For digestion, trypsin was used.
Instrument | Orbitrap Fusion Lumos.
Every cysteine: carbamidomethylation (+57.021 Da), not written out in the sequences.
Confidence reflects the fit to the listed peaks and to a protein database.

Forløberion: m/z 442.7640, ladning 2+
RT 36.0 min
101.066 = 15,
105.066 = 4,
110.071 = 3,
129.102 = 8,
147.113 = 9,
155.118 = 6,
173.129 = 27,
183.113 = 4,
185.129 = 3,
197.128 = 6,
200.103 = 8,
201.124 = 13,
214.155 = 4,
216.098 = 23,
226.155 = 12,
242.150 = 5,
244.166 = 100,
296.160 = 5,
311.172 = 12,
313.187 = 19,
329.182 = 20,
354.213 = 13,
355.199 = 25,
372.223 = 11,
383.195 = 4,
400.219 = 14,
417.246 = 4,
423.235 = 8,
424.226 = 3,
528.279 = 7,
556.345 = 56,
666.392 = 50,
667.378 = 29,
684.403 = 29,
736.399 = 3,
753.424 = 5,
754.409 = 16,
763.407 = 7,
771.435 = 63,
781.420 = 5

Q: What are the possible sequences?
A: LSQLAQPK (0.99)

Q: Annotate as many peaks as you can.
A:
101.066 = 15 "n/a",
105.066 = 4 "n/a",
110.071 = 3 "n/a",
129.102 = 8 "y1-H2O",
147.113 = 9 "y1",
155.118 = 6 "n/a",
173.129 = 27 "a2",
183.113 = 4 "b2-H2O",
185.129 = 3 "int LA",
197.128 = 6 "n/a",
200.103 = 8 "int AQ",
201.124 = 13 "b2",
214.155 = 4 "int QL-CO",
216.098 = 23 "int SQ",
226.155 = 12 "y2-H2O",
242.150 = 5 "int QL",
244.166 = 100 "y2",
296.160 = 5 "n/a",
311.172 = 12 "b3-H2O",
313.187 = 19 "int QLA",
329.182 = 20 "b3",
354.213 = 13 "y3-H2O",
355.199 = 25 "y3-NH3",
372.223 = 11 "y3",
383.195 = 4 "n/a",
400.219 = 14 "int SQLA",
417.246 = 4 "n/a",
423.235 = 8 "n/a",
424.226 = 3 "n/a",
528.279 = 7 "n/a",
556.345 = 56 "y5",
666.392 = 50 "n/a",
667.378 = 29 "y6-NH3",
684.403 = 29 "y6",
736.399 = 3 "n/a",
753.424 = 5 "y7-H2O",
754.409 = 16 "y7-NH3",
763.407 = 7 "n/a",
771.435 = 63 "y7",
781.420 = 5 "n/a"

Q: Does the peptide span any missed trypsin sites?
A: The peptide contains none.